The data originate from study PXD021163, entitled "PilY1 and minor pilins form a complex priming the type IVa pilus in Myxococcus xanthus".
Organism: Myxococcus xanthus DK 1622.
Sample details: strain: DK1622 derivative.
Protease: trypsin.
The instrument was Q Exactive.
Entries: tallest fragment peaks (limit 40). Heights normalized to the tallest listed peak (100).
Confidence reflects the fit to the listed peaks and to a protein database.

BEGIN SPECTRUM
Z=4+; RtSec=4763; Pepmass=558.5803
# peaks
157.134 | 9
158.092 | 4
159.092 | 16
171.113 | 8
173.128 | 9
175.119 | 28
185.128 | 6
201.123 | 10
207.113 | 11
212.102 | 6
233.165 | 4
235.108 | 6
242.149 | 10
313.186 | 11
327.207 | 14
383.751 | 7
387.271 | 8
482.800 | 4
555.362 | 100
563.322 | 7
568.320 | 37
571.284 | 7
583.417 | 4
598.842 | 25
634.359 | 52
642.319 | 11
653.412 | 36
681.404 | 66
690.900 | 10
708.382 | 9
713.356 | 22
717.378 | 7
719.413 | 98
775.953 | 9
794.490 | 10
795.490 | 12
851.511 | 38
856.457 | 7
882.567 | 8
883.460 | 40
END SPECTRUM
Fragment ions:
y1 +R: 175.119
y3 +LV: 387.271
y5 +PA: 555.362
y8 +GED: 856.457
y10^2+ +LR: 563.322
y11^2+ +A: 598.842
y12^2+ +A: 634.359
y13^2+ +L: 690.900
y14^2+ +G: 719.413
y15^2+ +L: 775.953
b2 +SL: 201.123
b5 +RPN: 568.320
b6 +L: 681.404
b7 +L: 794.490
b8 +G: 851.511
b9^2+ +L: 482.800
y1-NH3: 158.092
a2: 173.128
a6: 653.412
int LA-CO: 157.134
int LG: 171.113
int LA: 185.128
int PN: 212.102
int GLA: 242.149
int GLAA: 313.186
Top hit: SLRPNLLGLAALRGEDPALVR
Confidence in the match: almost certain, 99%
Also possible: none found
Elemental formula: C98H171N31O28 | Theoretical neutral mass: 2230.2910 Da | Error: +0.5 ppm | Share of listed intensity explained: 77% | Protein match: Aminopeptidase (MXAN_1197, Q1DD17) | Species: Myxococcus xanthus | Neutral mass: 2230.292 Da